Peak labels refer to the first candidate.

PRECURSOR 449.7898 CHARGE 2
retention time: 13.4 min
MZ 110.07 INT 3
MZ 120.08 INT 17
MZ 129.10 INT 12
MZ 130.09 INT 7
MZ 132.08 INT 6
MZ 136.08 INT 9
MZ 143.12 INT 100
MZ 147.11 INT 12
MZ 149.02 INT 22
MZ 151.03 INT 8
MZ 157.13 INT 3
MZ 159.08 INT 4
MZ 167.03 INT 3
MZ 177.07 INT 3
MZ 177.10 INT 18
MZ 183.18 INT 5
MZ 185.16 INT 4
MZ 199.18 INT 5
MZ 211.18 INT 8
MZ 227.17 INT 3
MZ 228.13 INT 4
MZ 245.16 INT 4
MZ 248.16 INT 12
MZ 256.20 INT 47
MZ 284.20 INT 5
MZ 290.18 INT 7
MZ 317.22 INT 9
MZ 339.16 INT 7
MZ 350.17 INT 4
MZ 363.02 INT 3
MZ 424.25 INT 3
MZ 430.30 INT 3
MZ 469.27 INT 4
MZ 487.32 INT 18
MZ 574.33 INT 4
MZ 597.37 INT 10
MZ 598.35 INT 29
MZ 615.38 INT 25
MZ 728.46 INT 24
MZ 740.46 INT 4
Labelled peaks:
- 147.11: y1
- 317.22: y3
- 430.30: y4
- 487.32: y5
- 615.38: y6
- 728.46: y7
- 284.20: b2
- 469.27: b4
- 129.10: y1-H2O
- 130.09: y1-NH3
- 598.35: y6-NH3
- 143.12: a1
- 256.20: a2
- 228.13: internal GLG
Peptide: (+57.02)-LLQGLGLK
Posterior probability: 0.85
Matched intensity: 62% | Bonds covered: 6 of 7 | Observed mass: 897.565 Da

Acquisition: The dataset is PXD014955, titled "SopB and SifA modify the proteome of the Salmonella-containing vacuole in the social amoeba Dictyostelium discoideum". The study covers Dictyostelium discoideum and Salmonella enterica subsp. enterica serovar Typhimurium str. 14028S. The sample: fraction: gel slice 6. The proteins had been digested by trypsin. Instrument: Q Exactive, HCD.